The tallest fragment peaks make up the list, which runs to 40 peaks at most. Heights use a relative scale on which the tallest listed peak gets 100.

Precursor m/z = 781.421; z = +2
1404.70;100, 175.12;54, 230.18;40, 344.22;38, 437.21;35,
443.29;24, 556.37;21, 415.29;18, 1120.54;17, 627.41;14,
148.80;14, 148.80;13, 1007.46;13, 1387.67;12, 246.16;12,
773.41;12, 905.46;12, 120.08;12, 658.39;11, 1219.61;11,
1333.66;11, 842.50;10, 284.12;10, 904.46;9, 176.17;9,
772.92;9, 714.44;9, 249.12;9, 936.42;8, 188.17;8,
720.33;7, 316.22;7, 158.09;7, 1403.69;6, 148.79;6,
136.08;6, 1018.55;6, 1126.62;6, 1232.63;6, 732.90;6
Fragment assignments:
175.12  y1
344.22  b1
437.21  y3
443.29  b2
556.37  b3
415.29  a2
627.41  b4
120.08  imm(F)
842.50  b6
284.12  internal-PAD
772.92  prec-NH3++
714.44  b5
720.33  y6
316.22  a1
158.09  y1-NH3
Assignment: [TMT6plex]-NVLASQPADFDR
Estimated probability: 0.99
Elemental formula: C65[13C]4H109N18[15N]O22 | Share of listed intensity explained: 43% | Bond coverage: 8 of 11 | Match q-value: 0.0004 | Protein: Ribose import binding protein RbsB (rbsB, P02925) | Protein positions: 180-191 | Organism: Escherichia coli | Measured neutral mass: 1560.827 Da | Order taken from the database: P7-D9, F10-D11

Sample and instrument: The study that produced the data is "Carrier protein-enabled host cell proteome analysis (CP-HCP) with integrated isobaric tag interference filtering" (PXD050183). Derived from Escherichia coli. The study tests how a high-abundance recombinant protein (BSA) interferes with quantification of E. coli host cell proteins in TMT-multiplexed carrier-proteome experiments. It compares MS2 and MS3 (SPS with real-time search) acquisition methods and introduces an interference detection channel to flag co-isolation and co-fragmentation. Recorded for this sample: strain: DH5-alpha; material: cell lysate digest; medium: LB broth. Digest: trypsin. Instrument and fragmentation method: Orbitrap Fusion, HCD.